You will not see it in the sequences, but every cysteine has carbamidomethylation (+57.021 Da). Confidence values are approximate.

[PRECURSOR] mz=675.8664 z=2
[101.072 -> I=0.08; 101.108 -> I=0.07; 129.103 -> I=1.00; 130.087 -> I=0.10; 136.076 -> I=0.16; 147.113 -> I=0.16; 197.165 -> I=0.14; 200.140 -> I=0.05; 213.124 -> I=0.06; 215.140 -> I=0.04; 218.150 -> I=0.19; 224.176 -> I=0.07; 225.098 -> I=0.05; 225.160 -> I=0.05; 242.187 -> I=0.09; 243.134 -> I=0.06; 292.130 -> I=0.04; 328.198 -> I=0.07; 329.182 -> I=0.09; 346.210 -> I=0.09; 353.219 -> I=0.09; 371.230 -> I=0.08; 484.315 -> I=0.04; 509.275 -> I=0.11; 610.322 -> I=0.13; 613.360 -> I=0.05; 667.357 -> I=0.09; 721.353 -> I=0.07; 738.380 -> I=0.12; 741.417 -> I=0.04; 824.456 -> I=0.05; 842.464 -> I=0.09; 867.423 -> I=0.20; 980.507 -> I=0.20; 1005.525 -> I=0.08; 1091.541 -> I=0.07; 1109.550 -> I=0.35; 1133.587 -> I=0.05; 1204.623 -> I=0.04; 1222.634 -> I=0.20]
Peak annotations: 129.10 [y1-H2O], 1109.55 [y9], 1222.63 [y10], 980.51 [y8], 867.42 [y7], 218.15 [y2], 136.08 [immonium Y], 147.11 [y1], 610.32 [y5], 738.38 [y6], 509.28 [y4], 130.09 [y1-NH3], 329.18 [y3-NH3], 842.46 [b7], 346.21 [y3], 353.22 [b3-H2O], 667.36 [precursor-NH3^2], 242.19 [b2], 1005.53 [b8], 371.23 [b3], 101.07 [immonium Q], 1091.54 [y9-H2O], 101.11 [a1], 224.18 [b2-H2O], 328.20 [y3-H2O], 721.35 [y6-NH3], 243.13 [internal-LE], 613.36 [b5], 225.16 [b2-NH3], 824.46 [b7-H2O], 200.14 [y2-H2O], 1133.59 [b9], 484.32 [b4], 292.13 [internal-YQ], 215.14 [internal-LE-CO], 1204.62 [b10], 741.42 [b6]
Plausible peptides:
1. KLELEQTYQAK [high]
Mods: none; Molecular formula: C60H99N15O20; Precursor error: -0.6 ppm; Bond coverage: 10 of 10; Source protein: Lamin-B2 (LMNB2, Q03252); Protein's organism: Homo sapiens; Specificity: one end was not made by the enzyme; Order not fixed by the main ion series: none

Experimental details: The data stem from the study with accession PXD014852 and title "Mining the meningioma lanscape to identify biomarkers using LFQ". Sample organism: Homo sapiens. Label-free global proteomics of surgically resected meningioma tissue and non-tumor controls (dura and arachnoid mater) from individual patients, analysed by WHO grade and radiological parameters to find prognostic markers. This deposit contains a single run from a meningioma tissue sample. Experimental condition: material: brain tumor tissue; clinical group: meningioma. Protein digestion was performed with trypsin. Acquired on Q Exactive with HCD.